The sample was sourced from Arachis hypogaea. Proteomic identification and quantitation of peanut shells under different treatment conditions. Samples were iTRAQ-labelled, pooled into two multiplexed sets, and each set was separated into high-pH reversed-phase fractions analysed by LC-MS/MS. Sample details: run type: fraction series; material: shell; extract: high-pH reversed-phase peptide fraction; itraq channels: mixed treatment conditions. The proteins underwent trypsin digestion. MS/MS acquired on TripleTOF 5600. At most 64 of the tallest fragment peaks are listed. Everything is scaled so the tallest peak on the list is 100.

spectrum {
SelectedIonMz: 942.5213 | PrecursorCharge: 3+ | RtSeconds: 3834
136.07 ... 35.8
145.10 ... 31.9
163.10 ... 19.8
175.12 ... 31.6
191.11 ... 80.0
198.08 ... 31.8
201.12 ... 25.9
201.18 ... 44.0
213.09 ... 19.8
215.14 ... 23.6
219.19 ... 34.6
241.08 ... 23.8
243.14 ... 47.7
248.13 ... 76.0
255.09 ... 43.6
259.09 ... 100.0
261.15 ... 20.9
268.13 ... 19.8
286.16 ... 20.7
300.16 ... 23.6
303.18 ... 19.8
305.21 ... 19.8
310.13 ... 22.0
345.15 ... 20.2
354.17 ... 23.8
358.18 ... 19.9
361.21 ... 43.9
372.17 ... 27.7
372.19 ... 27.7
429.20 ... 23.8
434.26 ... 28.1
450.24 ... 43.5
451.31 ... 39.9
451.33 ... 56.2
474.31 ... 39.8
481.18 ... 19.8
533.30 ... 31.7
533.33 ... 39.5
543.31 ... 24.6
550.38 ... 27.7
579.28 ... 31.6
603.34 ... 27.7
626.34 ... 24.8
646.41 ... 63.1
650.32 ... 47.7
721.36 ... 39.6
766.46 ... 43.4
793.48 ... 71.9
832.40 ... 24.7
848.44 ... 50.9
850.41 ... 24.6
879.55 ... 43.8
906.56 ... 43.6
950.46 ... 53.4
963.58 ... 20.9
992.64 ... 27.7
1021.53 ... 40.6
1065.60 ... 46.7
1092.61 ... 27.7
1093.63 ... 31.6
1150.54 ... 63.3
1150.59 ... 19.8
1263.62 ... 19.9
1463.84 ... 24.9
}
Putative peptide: [iTRAQ8plex]-EVLFLGELEEVLEATQAAEFQR
Estimated probability: 0.99
Mods: an iTRAQ 8-plex tag on the N-terminus | Chemical formula: C120[13C]7H201N30[15N]O41 | Calculated monoisotopic mass: 2824.4801 Da | Mass error: +21.9 ppm | Share of listed intensity explained: 33% | Bonds covered: 16 of 21
Assigned peaks:
  175.12 y1
  303.18 y2
  450.24 y3
  579.28 y4
  650.32 y5
  721.36 y6
  950.46 y8
  1150.54 y10
  1263.62 y11
  434.26 b1
  533.33 b2
  646.41 b3
  793.48 b4
  906.56 b5
  963.58 b6
  1092.61 b7
  286.16 y2-NH3
  832.40 y7-NH3
  372.17 int. ELE
  305.21 whole tag